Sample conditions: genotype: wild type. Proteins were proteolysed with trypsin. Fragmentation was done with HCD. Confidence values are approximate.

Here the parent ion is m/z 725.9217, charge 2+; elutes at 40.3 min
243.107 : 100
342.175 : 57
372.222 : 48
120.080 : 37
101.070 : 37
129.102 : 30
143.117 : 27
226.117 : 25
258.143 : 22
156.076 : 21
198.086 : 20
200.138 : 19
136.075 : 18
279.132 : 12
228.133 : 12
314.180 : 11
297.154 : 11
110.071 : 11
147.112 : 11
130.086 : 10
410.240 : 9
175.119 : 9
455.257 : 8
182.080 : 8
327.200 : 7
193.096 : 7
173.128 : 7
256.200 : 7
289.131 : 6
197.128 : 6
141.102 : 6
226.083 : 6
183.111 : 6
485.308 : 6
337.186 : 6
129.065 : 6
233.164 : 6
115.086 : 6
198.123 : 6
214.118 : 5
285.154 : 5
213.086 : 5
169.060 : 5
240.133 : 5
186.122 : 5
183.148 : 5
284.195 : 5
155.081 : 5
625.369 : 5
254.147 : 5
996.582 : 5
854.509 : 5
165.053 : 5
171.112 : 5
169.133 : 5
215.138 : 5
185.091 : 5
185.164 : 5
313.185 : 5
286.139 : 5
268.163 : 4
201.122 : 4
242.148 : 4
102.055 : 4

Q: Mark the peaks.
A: y1 +K 147.11, y3 +PQ 372.22, y4 +I 485.31, y8 854.51, y10 +AA 996.58, b1 +(+57.02)-A 129.07, b2 +N 243.11, b3 +V 342.18, b4 +I 455.26, y1-H2O 129.10, y1-NH3 130.09, y2-NH3 258.14, b2-NH3 226.08, a1 101.07, a3 314.18, internal GL-CO 143.12, internal GL 171.11, internal NV-CO 186.12, internal PQ-CO 198.12, internal NV 214.12, internal PQ 226.12, internal QI 242.15, internal VIA 284.20, internal LAQ 313.19, internal NVI 327.20, internal AQIP 410.24

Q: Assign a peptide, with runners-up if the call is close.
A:
#1 (+57.02)-ANVIAAGLAQIPQK 0.85